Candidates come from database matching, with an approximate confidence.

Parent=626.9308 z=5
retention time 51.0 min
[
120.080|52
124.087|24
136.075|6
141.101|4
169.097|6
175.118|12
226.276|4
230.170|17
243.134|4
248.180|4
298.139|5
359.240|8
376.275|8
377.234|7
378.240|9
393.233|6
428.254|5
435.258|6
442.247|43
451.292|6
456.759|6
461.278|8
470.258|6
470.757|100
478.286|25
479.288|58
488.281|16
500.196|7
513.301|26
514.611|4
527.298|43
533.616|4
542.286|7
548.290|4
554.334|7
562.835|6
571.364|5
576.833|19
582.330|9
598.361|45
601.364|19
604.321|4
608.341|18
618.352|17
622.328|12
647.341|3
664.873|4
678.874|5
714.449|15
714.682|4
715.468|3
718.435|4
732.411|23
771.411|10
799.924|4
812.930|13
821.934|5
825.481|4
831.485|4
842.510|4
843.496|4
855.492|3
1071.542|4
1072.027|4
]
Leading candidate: (tmt)-IVEFHHNHIGQTPAESDFQLLEIAR (0.99)
Mods: a TMT 6/10/11-plex tag on the N-terminus
Monoisotopic mass: 3129.6199 Da
Mass error: -0.7 ppm
Matched intensity: 29%
Cleavages seen: 16 of 24
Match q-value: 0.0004
Source protein: FERM, ARHGEF and pleckstrin domain-containing protein 1 (FARP1, Q9Y4F1)
Location: 196-220
Measured neutral mass: 3129.618 Da
Assigned peaks: 120.080 -> imm. F, 175.118 -> y1, 230.170 -> intact tag, 298.139 -> internal-PAE, 359.240 -> y3, 428.254 -> b5++, 488.281 -> y4, 500.196 -> internal-PAESD, 514.611 -> b11+++, 548.290 -> b12+++, 571.364 -> b3, 601.364 -> y5, 604.321 -> b14+++, 622.328 -> b8++, 647.341 -> b15+++, 678.874 -> b9++, 714.449 -> y6, 714.682 -> b17+++, 718.435 -> b4, 771.411 -> b11++, 812.930 -> b12-H2O++, 821.934 -> b12++, 825.481 -> y7-NH3, 842.510 -> y7, 855.492 -> b5, 1071.542 -> b17++

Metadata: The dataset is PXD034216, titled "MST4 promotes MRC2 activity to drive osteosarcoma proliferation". The sample was taken from Homo sapiens. Cell pellets lysed in SDT buffer, FASP trypsin digestion, TMT 6-plex labelling, high-pH reverse-phase fractionation, nanoLC C18 separation, Orbitrap data-dependent top10 HCD acquisition in positive mode. Sample details: strain: SaOS-2; material: osteosarcoma cells; tmt mix: MST4 overexpression and empty vector control, three replicates each. Proteins were subjected to digestion with trypsin. Acquisition details: instrument Orbitrap Fusion, fragmentation HCD.